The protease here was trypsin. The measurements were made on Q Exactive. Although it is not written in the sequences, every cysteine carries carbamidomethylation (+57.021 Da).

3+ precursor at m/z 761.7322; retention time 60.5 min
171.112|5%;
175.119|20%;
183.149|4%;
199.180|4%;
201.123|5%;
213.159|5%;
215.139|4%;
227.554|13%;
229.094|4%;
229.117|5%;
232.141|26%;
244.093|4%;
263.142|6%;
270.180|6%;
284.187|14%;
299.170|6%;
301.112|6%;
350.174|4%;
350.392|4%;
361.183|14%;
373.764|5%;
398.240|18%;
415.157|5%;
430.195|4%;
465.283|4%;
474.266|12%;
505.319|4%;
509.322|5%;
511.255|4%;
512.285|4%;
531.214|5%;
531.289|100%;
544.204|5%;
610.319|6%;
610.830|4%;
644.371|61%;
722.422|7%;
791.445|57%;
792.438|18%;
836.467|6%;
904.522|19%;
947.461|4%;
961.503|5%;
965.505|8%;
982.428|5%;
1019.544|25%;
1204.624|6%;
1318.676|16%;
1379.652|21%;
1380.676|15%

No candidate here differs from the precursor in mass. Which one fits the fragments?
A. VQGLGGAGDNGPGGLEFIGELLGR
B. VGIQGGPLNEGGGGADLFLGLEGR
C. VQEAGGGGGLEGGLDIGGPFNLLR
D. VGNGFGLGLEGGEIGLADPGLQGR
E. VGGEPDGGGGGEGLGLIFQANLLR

B; VGIQGGPLNEGGGGADLFLGLEGR.

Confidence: confident, 99%
What each peak is:
| m/z | ion |
|---|---|
| 171.112 | int GI |
| 175.119 | y1+ |
| 201.123 | int DL-CO |
| 229.094 | int GGGG |
| 229.117 | int DL |
| 232.141 | y2+ |
| 244.093 | int NE |
| 270.180 | b3+ |
| 299.170 | int GIQ |
| 301.112 | int NEG |
| 361.183 | y3+ |
| 398.240 | b4+ |
| 474.266 | y4+ |
| 511.255 | int PLNEG |
| 512.285 | b6+ |
| 531.289 | y5+ |
| 644.371 | y6+ |
| 722.422 | b8+ |
| 791.445 | y7+ |
| 836.467 | b9+ |
| 904.522 | y8+ |
| 965.505 | b10+ |
| 1019.544 | y9+ |
| 1204.624 | y12+ |
| 1318.676 | y14+ |
| 1379.652 | b16+ |